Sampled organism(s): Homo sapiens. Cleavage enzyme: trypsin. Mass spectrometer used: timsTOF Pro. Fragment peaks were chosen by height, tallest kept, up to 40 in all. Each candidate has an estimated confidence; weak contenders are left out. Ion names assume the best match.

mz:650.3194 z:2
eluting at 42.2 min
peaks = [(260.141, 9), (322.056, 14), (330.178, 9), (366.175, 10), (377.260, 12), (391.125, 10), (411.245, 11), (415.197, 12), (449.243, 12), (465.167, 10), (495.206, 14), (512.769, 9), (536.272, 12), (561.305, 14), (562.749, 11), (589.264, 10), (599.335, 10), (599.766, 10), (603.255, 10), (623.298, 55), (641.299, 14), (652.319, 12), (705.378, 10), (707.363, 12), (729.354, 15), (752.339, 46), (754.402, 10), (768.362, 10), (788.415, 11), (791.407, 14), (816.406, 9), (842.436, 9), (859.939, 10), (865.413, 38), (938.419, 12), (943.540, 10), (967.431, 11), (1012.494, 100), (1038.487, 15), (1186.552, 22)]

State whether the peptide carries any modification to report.
Yes, this peptide carries propionamide on C2.

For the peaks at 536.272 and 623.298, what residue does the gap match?
The gap equals 87.026 and corresponds to serine (S), which has a residue mass of 87.032.

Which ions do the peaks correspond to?
536.272: y5
623.298: y6 +S
752.339: y7 +E
1012.494: y9 +FL
1186.552: y10 +C(+71.04)
865.413: b7
330.178: y3-H2O
260.141: a2
641.299: precursor-H2O^2+

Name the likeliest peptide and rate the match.
LC(+71.04)FLESTSNSK (0.99)